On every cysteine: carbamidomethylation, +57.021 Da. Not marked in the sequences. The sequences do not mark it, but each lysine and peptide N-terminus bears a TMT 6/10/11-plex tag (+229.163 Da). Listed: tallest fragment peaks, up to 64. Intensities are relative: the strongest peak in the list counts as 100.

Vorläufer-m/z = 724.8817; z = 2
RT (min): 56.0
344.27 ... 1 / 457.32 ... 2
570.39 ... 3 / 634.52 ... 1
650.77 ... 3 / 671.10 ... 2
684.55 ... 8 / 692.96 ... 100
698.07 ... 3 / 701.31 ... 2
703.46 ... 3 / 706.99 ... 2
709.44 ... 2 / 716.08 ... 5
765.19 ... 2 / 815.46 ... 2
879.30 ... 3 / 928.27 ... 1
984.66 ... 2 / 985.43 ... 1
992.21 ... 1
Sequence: NLINPSCM(ox)VR (90%)
Modifications: oxidation on M8 | Elemental formula: C57[13C]4H106N17[15N]O18S2 | Calculated monoisotopic mass: 1447.7478 Da | Error: +0.7 ppm | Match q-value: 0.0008 | From protein: Ran-binding protein 6 (RANBP6, O60518) | Species: Homo sapiens | Precursor neutral mass: 1447.749 Da
Fragment annotation: 457.32 b2, 570.39 b3, 684.55 b4, 716.08 precursor-H2O²⁺, 879.30 y7

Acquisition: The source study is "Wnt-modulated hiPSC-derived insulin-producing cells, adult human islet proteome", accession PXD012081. The origin of the sample is Homo sapiens. Sample details: run type: fraction series; material: hiPSC-derived pancreatic endocrine cells and adult pancreatic islets (mixed in TMT pool); extract: basic pH reversed-phase peptide fraction. Enzymatic digestion was performed using trypsin. Acquisition: CID on Orbitrap Fusion. Fragment tolerance: 0.5 m/z.